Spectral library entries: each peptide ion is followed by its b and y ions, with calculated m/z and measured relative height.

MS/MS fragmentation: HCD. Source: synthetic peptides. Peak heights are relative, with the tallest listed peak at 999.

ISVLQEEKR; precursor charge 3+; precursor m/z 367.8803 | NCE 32
[
175.119 | 350 y(1)
201.123 | 80 b(2)
300.192 | 60 b(3)
303.214 | 380 y(2)
345.182 | 110 y(5)^2
401.725 | 400 y(6)^2
432.257 | 200 y(3)
451.259 | 60 y(7)^2
494.775 | 90 y(8)^2
561.299 | 679 y(4)
689.358 | 959 y(5)
802.442 | 999 y(6)
]

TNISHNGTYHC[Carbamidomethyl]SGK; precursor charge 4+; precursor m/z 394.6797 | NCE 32
[
147.113 | 190 y(1)
204.134 | 280 y(2)
216.098 | 280 b(2)
226.102 | 70 y(4)^2
291.166 | 330 y(3)
294.632 | 310 y(5)^2
376.163 | 130 y(6)^2
387.502 | 390 y(10)^3
416.512 | 450 y(11)^3
426.687 | 60 y(7)^2
451.197 | 999 y(4)
455.198 | 200 y(8)^2
458.195 | 50 b(12)^3
512.219 | 160 y(9)^2
580.749 | 280 y(10)^2
588.256 | 579 y(5)
624.265 | 280 y(11)^2
751.319 | 240 y(6)
852.367 | 110 y(7)
909.388 | 260 y(8)
1023.431 | 340 y(9)
]

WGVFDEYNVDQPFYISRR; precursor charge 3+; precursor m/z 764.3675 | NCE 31
[
175.119 | 100 y(1)
244.108 | 629 b(2)
343.176 | 170 b(3)
469.764 | 60 y(7)^2
490.245 | 10 b(4)
531.336 | 20 y(4)
533.793 | 719 y(8)^2
591.307 | 100 y(9)^2
605.272 | 20 b(5)
640.841 | 80 y(10)^2
697.862 | 260 y(11)^2
779.394 | 509 y(12)^2
843.915 | 599 y(13)^2
901.429 | 619 y(14)^2
938.521 | 40 y(7)
974.963 | 999 y(15)^2
1024.497 | 250 y(16)^2
1053.008 | 669 y(17)^2
1066.579 | 130 y(8)
]

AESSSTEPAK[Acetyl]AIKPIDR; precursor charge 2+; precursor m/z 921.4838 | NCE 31
[
175.119 | 120 y(1)
201.087 | 110 b(2)
491.806 | 50 y(8)^2
500.283 | 490 y(4)
575.851 | 360 y(10)^2
628.378 | 170 y(5)
640.372 | 30 y(11)^2
690.896 | 50 y(12)^2
734.412 | 90 y(13)^2
741.462 | 50 y(6)
777.928 | 30 y(14)^2
812.499 | 190 y(7)
821.444 | 130 y(15)^2
982.604 | 90 y(8)
1053.641 | 30 y(9)
1150.694 | 999 y(10)
1279.737 | 140 y(11)
1380.785 | 90 y(12)
]

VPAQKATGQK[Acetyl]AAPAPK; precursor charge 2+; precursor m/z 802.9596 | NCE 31
[
197.128 | 90 b(2)
244.166 | 999 y(2)
268.166 | 70 b(3)
396.224 | 280 b(4)
412.255 | 839 y(4)
483.293 | 220 y(5)
524.319 | 200 b(5)
554.330 | 60 y(6)
595.356 | 200 b(6)
597.336 | 190 b(12)^2
605.351 | 60 y(12)^2
669.380 | 180 y(13)^2
681.380 | 70 b(14)^2
696.404 | 50 b(7)
704.899 | 100 y(14)^2
724.435 | 90 y(7)
753.425 | 949 b(8)
909.515 | 230 y(9)
1010.563 | 529 y(10)
1051.589 | 70 b(10)
1081.600 | 799 y(11)
1122.627 | 180 b(11)
1193.664 | 390 b(12)
1209.695 | 380 y(12)
1361.754 | 220 b(14)
1408.791 | 160 y(14)
]

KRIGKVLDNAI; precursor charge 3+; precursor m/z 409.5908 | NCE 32
[
132.102 | 999 y(1)
203.139 | 140 y(2)
285.203 | 90 b(2)
292.206 | 40 b(5)^2
341.740 | 100 b(6)^2
398.287 | 260 b(3)
455.309 | 130 b(4)
455.795 | 330 b(8)^2
512.817 | 300 b(9)^2
548.335 | 340 b(10)^2
583.404 | 190 b(5)
682.472 | 200 b(6)
795.556 | 120 b(7)
910.583 | 110 b(8)
]

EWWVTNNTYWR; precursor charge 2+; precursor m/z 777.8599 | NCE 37
[
175.119 | 330 y(1)
316.129 | 370 b(2)
361.198 | 110 y(2)
502.208 | 40 b(3)
524.262 | 50 y(3)
625.309 | 80 y(4)
739.352 | 120 y(5)
853.395 | 310 y(6)
954.443 | 999 y(7)
1053.511 | 579 y(8)
1239.591 | 330 y(9)
]